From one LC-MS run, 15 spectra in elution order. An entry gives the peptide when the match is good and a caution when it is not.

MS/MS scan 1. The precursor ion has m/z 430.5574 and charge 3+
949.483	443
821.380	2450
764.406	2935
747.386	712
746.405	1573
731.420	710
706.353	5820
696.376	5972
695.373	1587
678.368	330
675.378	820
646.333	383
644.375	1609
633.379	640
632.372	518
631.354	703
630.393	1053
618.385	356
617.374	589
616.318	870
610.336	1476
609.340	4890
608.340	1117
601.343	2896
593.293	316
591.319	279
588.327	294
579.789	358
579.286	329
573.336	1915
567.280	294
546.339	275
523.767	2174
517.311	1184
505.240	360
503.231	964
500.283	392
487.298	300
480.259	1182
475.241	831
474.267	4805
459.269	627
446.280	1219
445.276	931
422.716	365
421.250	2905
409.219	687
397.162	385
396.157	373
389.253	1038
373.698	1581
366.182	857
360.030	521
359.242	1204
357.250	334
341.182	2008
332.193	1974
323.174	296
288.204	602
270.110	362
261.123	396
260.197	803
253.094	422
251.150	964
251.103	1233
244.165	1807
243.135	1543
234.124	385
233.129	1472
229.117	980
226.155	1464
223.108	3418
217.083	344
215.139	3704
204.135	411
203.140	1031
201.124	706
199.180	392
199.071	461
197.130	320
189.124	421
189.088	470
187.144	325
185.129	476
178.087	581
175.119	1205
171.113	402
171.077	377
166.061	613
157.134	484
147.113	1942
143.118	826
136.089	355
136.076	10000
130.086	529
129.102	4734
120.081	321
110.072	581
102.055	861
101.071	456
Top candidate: LEPKDPEAYAR at M+1
Est. probability: 99%
Interpreted peaks: 175.119: y1 +R; 409.219: y3 +YA; 480.259: y4 +A; 706.353: y6 +PE; 821.380: y7 +D; 949.483: y8 +K; 475.241: y8(2+); 523.767: y9(2+) +P; 243.135: b2 +LE; 579.286: y10-H2O(2+); 215.139: a2; 341.182: int. PKD; 567.280: int. PKDPE; 102.055: imm(E); 136.076: imm(Y); 579.789: y10-H2O(2+) iso1

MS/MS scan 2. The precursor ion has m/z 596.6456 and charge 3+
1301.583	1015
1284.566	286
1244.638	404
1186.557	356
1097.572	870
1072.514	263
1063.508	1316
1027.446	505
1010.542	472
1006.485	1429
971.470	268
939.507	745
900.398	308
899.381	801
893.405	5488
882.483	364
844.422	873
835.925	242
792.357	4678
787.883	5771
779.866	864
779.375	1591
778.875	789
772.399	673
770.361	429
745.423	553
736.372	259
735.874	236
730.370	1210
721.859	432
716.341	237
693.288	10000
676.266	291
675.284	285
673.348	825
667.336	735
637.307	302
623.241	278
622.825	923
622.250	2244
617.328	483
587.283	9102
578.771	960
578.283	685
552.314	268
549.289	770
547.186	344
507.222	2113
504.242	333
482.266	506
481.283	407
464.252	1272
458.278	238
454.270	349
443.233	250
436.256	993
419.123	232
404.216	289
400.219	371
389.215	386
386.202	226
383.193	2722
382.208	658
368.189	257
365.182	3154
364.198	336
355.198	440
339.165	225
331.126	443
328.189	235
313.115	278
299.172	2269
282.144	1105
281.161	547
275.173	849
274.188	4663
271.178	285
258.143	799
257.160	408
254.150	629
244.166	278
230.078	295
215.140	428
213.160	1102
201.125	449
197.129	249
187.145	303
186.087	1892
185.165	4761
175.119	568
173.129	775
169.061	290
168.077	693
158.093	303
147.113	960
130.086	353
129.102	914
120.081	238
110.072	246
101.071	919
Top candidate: VIDNTFSAGHKIDDVR at M+1
Est. probability: 99%
Interpreted peaks: 175.119: y1 +R; 274.188: y2 +V; 389.215: y3 +D; 504.242: y4 +D; 617.328: y5 +I; 745.423: y6 +K; 882.483: y7 +H; 939.507: y8 +G; 1010.542: y9 +A; 1097.572: y10 +S; 549.289: y10(2+); 1244.638: y11 +F; 622.825: y11(2+); 673.348: y12(2+) +T; 730.370: y13(2+) +N; 787.883: y14(2+) +D; 844.422: y15(2+) +I; 213.160: b2 +VI; 328.189: b3 +D; 158.093: y1-NH3; 257.160: y2-NH3; 721.859: y13-NH3(2+); 778.875: y14-H2O(2+); 779.375: y14-NH3(2+); 185.165: a2; 313.115: int. DNT-H2O; 331.126: int. DNT; 110.072: imm(H); 120.081: imm(F)

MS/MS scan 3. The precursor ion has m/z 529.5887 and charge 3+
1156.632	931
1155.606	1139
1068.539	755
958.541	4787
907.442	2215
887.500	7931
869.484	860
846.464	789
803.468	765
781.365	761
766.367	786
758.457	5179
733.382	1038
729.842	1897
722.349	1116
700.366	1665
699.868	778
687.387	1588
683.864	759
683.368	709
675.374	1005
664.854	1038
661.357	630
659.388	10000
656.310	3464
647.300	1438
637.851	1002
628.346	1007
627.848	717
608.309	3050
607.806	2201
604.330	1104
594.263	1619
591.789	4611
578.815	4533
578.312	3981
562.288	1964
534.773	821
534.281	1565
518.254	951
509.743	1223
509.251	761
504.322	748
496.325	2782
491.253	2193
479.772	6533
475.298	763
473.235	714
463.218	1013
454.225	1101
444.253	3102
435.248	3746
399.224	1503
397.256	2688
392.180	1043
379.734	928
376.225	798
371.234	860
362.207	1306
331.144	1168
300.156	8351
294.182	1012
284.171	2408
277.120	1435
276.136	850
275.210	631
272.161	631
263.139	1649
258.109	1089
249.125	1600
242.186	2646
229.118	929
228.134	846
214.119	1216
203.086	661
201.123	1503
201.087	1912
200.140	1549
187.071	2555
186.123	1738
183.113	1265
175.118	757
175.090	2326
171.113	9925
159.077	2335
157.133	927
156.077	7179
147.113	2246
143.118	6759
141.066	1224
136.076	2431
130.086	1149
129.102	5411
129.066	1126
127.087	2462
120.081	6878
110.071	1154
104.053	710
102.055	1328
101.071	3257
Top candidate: GAFEFQGQKCSAASR
Est. probability: 90%
Interpreted peaks: 175.118: y1 +R; 491.253: y5; 594.263: y6 +C; 722.349: y7 +K; 907.442: y9 +GQ; 454.225: y9(2+); 518.254: y10(2+) +Q; 591.789: y11(2+) +F; 656.310: y12(2+) +E; 729.842: y13(2+) +F; 129.066: b2 +GA; 276.136: b3 +F; 509.251: y10-H2O(2+); 509.743: y10-NH3(2+); 647.300: y12-H2O(2+); 101.071: a2; 102.055: imm(E); 120.081: imm(F)

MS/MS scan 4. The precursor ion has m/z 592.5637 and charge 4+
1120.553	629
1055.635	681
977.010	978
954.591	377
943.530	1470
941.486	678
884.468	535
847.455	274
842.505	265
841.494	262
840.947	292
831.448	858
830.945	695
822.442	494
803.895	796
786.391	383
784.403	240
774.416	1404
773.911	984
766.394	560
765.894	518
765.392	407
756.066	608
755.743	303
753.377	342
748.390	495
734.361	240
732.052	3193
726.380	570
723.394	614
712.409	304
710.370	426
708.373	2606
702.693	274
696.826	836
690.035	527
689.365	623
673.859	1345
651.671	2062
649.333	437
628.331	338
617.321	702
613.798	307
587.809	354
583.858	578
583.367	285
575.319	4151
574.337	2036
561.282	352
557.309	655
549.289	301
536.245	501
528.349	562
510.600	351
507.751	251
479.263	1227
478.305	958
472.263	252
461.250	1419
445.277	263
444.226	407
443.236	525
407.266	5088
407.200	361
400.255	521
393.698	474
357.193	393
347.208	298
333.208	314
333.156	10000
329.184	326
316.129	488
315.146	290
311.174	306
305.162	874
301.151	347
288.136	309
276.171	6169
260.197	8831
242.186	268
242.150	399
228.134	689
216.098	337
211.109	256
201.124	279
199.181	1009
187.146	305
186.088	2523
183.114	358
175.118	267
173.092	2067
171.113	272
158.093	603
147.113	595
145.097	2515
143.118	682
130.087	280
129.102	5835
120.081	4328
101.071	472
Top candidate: TAAGIANSLGRKPDEVHLEMTR at M+1
Est. probability: 99%
Interpreted peaks: 175.118: y1 +R; 276.171: y2 +T; 407.200: y3 +M; 536.245: y4 +E; 649.333: y5 +L; 786.391: y6 +H; 393.698: y6(2+); 443.236: y7(2+) +V; 507.751: y8(2+) +E; 613.798: y10(2+) +PD; 784.403: y13(2+) +GRK; 840.947: y14(2+) +L; 884.468: y15(2+) +S; 941.486: y16(2+) +N; 977.010: y17(2+) +A; 651.671: y17(3+); 689.365: y18(3+) +I; 708.373: y19(3+) +G; 732.052: y20(3+) +A; 549.289: y20(4+); 755.743: y21(3+) +A; 173.092: b2 +TA; 301.151: b4 +AG; 158.093: y1-NH3; 145.097: a2; 587.809: parent-H2O(4+); 242.150: int. AGI; 479.263: int. EVHL

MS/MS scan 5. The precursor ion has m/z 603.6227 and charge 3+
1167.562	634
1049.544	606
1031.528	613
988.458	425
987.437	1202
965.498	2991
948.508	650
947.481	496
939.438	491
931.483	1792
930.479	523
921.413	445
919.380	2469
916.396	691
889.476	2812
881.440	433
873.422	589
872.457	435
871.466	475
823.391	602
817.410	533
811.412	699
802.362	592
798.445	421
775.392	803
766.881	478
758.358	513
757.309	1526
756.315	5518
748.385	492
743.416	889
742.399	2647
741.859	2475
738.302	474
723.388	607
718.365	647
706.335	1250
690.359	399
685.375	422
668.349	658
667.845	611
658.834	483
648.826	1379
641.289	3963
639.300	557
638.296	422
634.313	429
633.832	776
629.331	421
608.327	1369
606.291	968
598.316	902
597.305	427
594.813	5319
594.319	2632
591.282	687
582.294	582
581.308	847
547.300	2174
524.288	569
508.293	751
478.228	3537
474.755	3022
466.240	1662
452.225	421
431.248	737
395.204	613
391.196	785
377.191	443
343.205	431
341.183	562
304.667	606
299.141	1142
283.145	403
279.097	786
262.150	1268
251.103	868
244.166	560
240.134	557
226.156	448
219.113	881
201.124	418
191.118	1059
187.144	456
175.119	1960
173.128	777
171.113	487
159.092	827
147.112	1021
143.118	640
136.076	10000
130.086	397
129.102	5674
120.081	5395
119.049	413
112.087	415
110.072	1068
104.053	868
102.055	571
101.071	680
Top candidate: LGIKSGEGFYDYSESR at M+1
Est. probability: 99%
Interpreted peaks: 175.119: y1 +R; 262.150: y2 +S; 391.196: y3 +E; 478.228: y4 +S; 641.289: y5 +Y; 756.315: y6 +D; 919.380: y7 +Y; 171.113: b2 +LG; 742.399: b8; 889.476: b9 +F; 1167.562: b11 +YD; 738.302: y6-H2O; 871.466: b9-H2O; 872.457: b9-NH3; 143.118: a2; 102.055: imm(E); 112.087: imm(R-NH3); 120.081: imm(F); 136.076: imm(Y)

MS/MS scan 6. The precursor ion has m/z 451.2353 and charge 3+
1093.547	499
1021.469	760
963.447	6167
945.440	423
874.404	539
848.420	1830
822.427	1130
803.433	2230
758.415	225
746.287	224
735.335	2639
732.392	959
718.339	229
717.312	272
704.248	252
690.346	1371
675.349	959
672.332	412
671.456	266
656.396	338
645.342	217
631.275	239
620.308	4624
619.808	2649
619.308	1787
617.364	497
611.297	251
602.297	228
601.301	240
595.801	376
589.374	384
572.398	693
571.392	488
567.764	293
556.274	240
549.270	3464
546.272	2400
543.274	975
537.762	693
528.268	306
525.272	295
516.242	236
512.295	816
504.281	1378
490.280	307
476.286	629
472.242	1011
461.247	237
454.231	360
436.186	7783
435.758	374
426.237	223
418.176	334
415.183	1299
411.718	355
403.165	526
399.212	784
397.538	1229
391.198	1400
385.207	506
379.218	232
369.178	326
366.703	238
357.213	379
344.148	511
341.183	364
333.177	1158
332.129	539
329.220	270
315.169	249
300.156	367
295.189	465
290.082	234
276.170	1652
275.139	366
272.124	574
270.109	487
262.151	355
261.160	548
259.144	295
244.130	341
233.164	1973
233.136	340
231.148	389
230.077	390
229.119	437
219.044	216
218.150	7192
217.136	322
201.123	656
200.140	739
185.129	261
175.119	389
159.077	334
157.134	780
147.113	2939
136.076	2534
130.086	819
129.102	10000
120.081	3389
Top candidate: IFKDLDAICDAK
Est. probability: 90%
Interpreted peaks: 147.113: y1 +K; 218.150: y2 +A; 333.177: y3 +D; 436.186: y4 +C; 549.270: y5 +I; 275.139: y5(2+); 620.308: y6 +A; 735.335: y7 +D; 848.420: y8 +L; 963.447: y9 +D; 546.272: y10(2+) +K; 619.808: y11(2+) +F; 261.160: b2 +IF; 504.281: b4 +KD; 617.364: b5 +L; 732.392: b6 +D; 366.703: b6(2+); 803.433: b7 +A; 129.102: y1-H2O; 130.086: y1-NH3; 200.140: y2-H2O; 201.123: y2-NH3; 315.169: y3-H2O; 418.176: y4-H2O; 602.297: y6-H2O; 945.440: y9-H2O; 537.762: y10-NH3(2+); 611.297: y11-NH3(2+); 244.130: b4-NH3(2+); 233.164: a2; 476.286: a4; 589.374: a5; 157.134: int. AI-CO; 185.129: int. AI; 219.044: int. CD; 229.119: int. DL; 276.170: int. FK; 290.082: int. CDA; 300.156: int. LDA; 332.129: int. ICD; 344.148: int. DLD; 357.213: int. KDL; 391.198: int. FKD; 403.165: int. DAIC; 415.183: int. DLDA; 472.242: int. KDLD; 120.081: imm(F)

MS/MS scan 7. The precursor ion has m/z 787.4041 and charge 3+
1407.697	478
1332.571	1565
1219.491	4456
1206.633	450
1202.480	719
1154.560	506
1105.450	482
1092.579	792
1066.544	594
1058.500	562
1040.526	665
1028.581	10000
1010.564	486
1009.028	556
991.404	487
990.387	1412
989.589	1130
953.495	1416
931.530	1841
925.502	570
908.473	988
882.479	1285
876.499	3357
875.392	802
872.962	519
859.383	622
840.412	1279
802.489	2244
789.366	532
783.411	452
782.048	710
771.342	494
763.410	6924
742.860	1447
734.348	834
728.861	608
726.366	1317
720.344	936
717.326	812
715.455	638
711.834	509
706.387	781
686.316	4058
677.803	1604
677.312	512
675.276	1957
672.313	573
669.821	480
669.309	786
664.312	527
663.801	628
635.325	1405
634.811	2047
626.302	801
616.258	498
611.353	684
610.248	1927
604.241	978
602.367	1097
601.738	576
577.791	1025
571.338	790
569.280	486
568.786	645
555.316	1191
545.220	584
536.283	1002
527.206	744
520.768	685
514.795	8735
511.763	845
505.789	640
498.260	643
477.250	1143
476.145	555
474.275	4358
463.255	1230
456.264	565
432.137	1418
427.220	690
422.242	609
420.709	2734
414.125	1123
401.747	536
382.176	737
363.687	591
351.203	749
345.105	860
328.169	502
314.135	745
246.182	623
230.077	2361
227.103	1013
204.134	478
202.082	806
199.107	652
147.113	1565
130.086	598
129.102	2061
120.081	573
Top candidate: FRGHLDNISNNCLIGAVNAFGK
Est. probability: 90%
Interpreted peaks: 147.113: y1 +K; 204.134: y2 +G; 351.203: y3 +F; 422.242: y4 +A; 536.283: y5 +N; 706.387: y7 +AV; 763.410: y8 +G; 876.499: y9 +I; 989.589: y10 +L; 1092.579: y11 +C; 1206.633: y12 +N; 1407.697: y14 +SN; 498.260: b4; 726.366: b6 +LD; 363.687: b6(2+); 840.412: b7 +N; 420.709: b7(2+); 953.495: b8 +I; 477.250: b8(2+); 1040.526: b9 +S; 520.768: b9(2+); 1154.560: b10 +N; 577.791: b10(2+); 634.811: b11(2+) +N; 686.316: b12(2+) +C; 742.860: b13(2+) +L; 129.102: y1-H2O; 130.086: y1-NH3; 511.763: b9-H2O(2+); 568.786: b10-H2O(2+); 569.280: b10-NH3(2+); 626.302: b11-NH3(2+); 677.312: b12-H2O(2+); 677.803: b12-NH3(2+); 734.348: b13-NH3(2+); 925.502: a8; 120.081: imm(F)

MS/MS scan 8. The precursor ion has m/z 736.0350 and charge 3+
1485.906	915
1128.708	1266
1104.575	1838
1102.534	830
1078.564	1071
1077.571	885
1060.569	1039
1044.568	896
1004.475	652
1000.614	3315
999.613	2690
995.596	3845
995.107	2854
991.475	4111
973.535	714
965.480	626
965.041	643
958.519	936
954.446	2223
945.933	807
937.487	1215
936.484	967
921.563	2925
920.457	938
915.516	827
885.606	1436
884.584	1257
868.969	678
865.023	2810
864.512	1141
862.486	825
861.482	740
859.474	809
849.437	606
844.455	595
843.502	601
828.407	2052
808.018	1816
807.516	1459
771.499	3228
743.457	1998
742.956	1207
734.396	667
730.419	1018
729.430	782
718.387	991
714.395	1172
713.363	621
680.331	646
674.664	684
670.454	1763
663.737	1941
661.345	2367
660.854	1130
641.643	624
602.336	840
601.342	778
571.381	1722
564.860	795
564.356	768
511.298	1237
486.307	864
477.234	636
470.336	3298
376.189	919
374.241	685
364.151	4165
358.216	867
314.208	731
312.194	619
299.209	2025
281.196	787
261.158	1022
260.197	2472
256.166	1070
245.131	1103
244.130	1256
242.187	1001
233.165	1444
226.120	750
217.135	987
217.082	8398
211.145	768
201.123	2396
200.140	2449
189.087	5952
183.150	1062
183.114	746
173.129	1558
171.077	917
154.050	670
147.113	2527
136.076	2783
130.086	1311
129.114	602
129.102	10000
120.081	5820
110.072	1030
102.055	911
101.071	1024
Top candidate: AKVPFNGMQELYDCVHLGGK
Est. probability: 90%
Interpreted peaks: 147.113: y1 +K; 261.158: y3 +GG; 374.241: y4 +L; 511.298: y5 +H; 828.407: y8 +DCV; 991.475: y9 +Y; 954.446: y17(2+); 200.140: b2 +AK; 299.209: b3 +V; 714.395: b7; 1102.534: b10 +MQE; 129.102: y1-H2O; 130.086: y1-NH3; 244.130: y3-NH3; 945.933: y17-NH3(2+); 183.114: b2-NH3; 281.196: b3-H2O; 101.071: imm(Q); 102.055: imm(E); 110.072: imm(H); 120.081: imm(F); 136.076: imm(Y)

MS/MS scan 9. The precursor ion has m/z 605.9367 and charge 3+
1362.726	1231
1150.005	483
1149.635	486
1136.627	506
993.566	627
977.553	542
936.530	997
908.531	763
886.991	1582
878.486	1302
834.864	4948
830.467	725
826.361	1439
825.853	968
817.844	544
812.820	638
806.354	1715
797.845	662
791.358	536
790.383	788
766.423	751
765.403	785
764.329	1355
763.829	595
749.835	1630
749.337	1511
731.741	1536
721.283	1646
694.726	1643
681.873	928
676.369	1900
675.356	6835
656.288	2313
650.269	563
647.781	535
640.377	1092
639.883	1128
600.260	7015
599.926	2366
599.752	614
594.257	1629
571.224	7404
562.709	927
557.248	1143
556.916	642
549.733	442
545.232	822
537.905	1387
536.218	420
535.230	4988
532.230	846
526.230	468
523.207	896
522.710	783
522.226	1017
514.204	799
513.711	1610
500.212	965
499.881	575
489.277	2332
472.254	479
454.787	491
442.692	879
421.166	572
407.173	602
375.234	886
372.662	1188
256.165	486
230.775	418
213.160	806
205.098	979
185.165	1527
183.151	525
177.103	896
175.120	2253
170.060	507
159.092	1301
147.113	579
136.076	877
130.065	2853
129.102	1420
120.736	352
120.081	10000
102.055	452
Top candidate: FGNWLANANDWNLSR, carrying a calcium ion in place of two protons (+37.947 Da) at an undetermined site
Est. probability: 90%
Interpreted peaks: 175.120: y1 +R; 375.234: y3 +LS; 489.277: y4 +N; 675.356: y5 +W; 599.752: y10(2+); 656.288: y11(2+) +L; 749.337: y12(2+) +W; 806.354: y13(2+) +N; 537.905: y13(3+); 834.864: y14(2+) +G; 556.916: y14(3+); 205.098: b2 +FG; 472.254: y4-NH3; 647.781: y11-NH3(2+); 797.845: y13-NH3(2+); 825.853: y14-H2O(2+); 826.361: y14-NH3(2+); 177.103: a2; 599.926: parent-H2O(3+); 600.260: parent-NH3(3+); 120.081: imm(F); 159.092: imm(W); 557.248: y14(3+) iso1; 749.835: y12(2+) iso1

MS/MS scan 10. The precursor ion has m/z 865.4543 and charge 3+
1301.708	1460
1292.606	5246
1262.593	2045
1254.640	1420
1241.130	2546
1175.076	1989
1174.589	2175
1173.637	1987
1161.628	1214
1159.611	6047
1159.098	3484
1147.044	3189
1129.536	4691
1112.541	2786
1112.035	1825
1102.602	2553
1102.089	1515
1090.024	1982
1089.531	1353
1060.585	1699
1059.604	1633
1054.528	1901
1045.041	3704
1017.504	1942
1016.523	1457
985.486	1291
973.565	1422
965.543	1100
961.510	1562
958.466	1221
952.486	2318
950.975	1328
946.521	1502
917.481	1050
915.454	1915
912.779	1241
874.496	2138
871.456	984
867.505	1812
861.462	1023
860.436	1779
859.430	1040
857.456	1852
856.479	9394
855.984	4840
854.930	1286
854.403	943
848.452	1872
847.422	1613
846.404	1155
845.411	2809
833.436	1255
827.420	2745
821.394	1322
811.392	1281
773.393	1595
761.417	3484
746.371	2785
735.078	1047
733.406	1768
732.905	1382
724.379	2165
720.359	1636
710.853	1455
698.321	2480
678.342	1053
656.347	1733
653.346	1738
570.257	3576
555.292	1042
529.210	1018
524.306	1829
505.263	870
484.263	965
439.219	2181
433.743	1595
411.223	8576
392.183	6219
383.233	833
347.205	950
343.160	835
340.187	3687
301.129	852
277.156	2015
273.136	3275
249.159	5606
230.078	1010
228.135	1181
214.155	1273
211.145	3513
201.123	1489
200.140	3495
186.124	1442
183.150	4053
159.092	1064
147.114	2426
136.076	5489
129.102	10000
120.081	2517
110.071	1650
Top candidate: IYDLGKAIVEAKYGNLFQMYEK at M+1
Est. probability: 99%
Interpreted peaks: 147.114: y1 +K; 439.219: y3 +YE; 570.257: y4 +M; 698.321: y5 +Q; 958.466: y7 +LF; 1129.536: y9 +GN; 1292.606: y10 +Y; 710.853: y11(2+) +K; 746.371: y12(2+) +A; 860.436: y14(2+) +VE; 952.486: y16(2+) +AI; 1016.523: y17(2+) +K; 1045.041: y18(2+) +G; 1159.098: y20(2+) +DL; 827.420: y21(3+) +Y; 277.156: b2 +IY; 392.183: b3 +D; 505.263: b4 +L; 761.417: b7 +GKA; 874.496: b8 +I; 973.565: b9 +V; 1102.602: b10 +E; 1173.637: b11 +A; 732.905: b13(2+) +KY; 1159.611: b20(2+); 129.102: y1-H2O; 856.479: b8-H2O; 249.159: a2; 859.430: parent-NH3(3+); 120.081: imm(F); 136.076: imm(Y); 733.406: b13(2+) iso1

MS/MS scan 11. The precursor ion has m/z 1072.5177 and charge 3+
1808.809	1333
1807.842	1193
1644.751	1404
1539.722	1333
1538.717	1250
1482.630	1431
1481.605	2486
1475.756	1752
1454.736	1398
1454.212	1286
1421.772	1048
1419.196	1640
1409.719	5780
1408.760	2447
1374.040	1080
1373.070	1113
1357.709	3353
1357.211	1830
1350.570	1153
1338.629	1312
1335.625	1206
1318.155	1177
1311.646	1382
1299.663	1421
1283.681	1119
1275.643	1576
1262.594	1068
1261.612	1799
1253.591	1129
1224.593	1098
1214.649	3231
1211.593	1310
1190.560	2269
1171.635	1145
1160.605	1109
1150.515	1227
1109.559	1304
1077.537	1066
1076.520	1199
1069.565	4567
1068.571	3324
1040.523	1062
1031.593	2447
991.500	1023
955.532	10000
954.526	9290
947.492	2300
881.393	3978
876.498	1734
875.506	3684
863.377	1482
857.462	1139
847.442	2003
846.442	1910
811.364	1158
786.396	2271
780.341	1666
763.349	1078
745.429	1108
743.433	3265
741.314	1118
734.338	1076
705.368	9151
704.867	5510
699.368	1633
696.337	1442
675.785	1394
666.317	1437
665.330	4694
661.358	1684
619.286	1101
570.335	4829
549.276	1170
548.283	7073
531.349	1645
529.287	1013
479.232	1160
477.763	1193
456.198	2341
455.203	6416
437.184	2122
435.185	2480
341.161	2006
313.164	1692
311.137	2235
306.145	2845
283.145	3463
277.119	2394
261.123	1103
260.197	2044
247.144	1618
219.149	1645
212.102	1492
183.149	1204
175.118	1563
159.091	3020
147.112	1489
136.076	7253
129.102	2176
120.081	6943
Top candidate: unidentified

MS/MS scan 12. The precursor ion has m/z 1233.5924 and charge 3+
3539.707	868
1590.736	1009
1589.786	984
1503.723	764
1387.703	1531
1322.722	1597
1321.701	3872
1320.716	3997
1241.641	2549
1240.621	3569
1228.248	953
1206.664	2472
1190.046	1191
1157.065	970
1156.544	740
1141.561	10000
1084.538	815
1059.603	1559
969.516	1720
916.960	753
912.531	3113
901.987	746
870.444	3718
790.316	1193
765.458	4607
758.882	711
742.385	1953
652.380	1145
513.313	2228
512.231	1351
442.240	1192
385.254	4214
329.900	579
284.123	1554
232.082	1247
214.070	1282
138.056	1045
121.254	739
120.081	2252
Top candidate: LGRDPLIFFFNPDALDYDSDFVGDVQNDGAPIR
Est. probability: 90%
Interpreted peaks: 385.254: y3 +PIR; 513.313: y5 +GA; 742.385: y7 +ND; 870.444: y8 +Q; 969.516: y9 +V; 1084.538: y10 +D; 1141.561: y11 +G; 1240.621: y12 +V; 1387.703: y13 +F; 1589.786: y15 +SD; 1190.046: y22(2+); 442.240: b4; 652.380: b6 +PL; 765.458: b7 +I; 912.531: b8 +F; 1059.603: b9 +F; 1206.664: b10 +F; 1320.716: b11 +N; 1156.544: b20(2+); 284.123: int. PDA; 120.081: imm(F)

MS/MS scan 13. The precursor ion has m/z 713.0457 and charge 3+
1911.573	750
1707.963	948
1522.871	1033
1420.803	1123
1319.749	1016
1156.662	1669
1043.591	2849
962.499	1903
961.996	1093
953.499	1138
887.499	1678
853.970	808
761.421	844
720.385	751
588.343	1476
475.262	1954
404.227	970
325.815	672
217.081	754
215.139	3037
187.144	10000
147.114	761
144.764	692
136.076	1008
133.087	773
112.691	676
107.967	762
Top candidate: TLSENATTYLGVLEHFLTK
Est. probability: 99%
Interpreted peaks: 147.114: y1 +K; 887.499: y7; 1043.591: y9 +GV; 1156.662: y10 +L; 1319.749: y11 +Y; 1420.803: y12 +T; 761.421: y13(2+) +T; 853.970: y15(2+) +NA; 961.996: y17(2+) +SE; 215.139: b2 +TL; 953.499: y17-NH3(2+); 187.144: a2; 217.081: int. SE; 136.076: imm(Y); 962.499: y17(2+) iso1

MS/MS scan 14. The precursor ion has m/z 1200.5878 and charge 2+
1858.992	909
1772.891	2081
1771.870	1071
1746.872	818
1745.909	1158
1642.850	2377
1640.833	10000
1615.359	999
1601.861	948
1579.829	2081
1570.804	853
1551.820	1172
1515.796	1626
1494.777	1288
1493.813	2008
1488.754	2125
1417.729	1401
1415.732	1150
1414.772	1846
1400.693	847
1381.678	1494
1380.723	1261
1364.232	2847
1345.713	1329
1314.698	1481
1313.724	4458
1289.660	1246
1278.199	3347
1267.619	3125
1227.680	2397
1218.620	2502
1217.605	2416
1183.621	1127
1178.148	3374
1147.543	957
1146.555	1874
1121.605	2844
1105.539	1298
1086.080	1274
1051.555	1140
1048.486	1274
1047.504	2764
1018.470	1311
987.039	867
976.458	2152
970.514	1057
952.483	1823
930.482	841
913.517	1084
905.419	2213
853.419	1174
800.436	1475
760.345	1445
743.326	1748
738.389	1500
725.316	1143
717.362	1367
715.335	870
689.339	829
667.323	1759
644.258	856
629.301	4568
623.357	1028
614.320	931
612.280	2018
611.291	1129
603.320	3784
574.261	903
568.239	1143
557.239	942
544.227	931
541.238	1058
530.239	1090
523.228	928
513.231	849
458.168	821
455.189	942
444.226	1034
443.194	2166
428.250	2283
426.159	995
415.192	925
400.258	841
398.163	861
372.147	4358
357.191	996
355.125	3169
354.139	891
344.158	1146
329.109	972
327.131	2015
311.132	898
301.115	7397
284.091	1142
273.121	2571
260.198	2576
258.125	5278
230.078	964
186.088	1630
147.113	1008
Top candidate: AWVSNAMPYLSEVVDDLCFIK
Est. probability: 90%
Interpreted peaks: 147.113: y1 +K; 260.198: y2 +I; 623.357: y5 +LCF; 738.389: y6 +D; 853.419: y7 +D; 952.483: y8 +V; 1051.555: y9 +V; 1267.619: y11 +SE; 1380.723: y12 +L; 1640.833: y14 +PY; 1771.870: y15 +M; 258.125: b2 +AW; 357.191: b3 +V; 444.226: b4 +S; 629.301: b6 +NA; 760.345: b7 +M; 541.238: b5-NH3; 611.291: b6-H2O; 612.280: b6-NH3; 743.326: b7-NH3; 273.121: int. SNA

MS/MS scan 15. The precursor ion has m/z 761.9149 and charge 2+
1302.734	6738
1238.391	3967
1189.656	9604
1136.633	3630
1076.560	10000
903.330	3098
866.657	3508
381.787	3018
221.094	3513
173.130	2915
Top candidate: ISDAAIQILEILMA, carrying a sodium ion in place of a proton (+21.982 Da) at an undetermined site
Est. probability: 40%
Interpreted peaks: 221.094: y2 +MA; 1136.633: y10; 1076.560: b10; 1189.656: b11 +I; 1302.734: b12 +L; 173.130: a2

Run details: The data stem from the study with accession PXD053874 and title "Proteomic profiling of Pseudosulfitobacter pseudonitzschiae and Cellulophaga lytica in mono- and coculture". The study's record names Cellulophaga lytica and Pseudosulfitobacter pseudonitzschiae. Experimental condition: material: cells from agar colonies; medium: RMAR agar (1.2% agar). Digestion of the proteins employed trypsin. Tandem mass spectra were obtained on Orbitrap Exploris 480 by means of HCD fragmentation.